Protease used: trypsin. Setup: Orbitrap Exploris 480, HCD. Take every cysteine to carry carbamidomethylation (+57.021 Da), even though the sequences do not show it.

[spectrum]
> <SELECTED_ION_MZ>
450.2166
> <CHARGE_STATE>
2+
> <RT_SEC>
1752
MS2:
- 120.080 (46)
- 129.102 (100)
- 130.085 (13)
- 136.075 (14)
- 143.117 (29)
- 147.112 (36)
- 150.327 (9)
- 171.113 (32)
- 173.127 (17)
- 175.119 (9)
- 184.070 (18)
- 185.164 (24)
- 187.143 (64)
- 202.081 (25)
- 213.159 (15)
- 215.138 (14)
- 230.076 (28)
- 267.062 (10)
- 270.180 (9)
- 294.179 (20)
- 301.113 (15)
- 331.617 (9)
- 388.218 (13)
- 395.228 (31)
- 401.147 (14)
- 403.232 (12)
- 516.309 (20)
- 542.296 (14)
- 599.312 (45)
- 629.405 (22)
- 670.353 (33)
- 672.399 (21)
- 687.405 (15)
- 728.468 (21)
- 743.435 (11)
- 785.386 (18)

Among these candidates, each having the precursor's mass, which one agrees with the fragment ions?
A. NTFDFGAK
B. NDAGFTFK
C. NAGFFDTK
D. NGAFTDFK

The peptide is NDAGFTFK (B).

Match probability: 0.99
Annotation: 120.080 is F immonium, 129.102 is y1-H2O, 130.085 is y1-NH3, 147.112 is y1, 202.081 is a2, 230.076 is b2, 294.179 is y2, 301.113 is b3, 395.228 is y3, 542.296 is y4, 599.312 is y5, 670.353 is y6, 785.386 is y7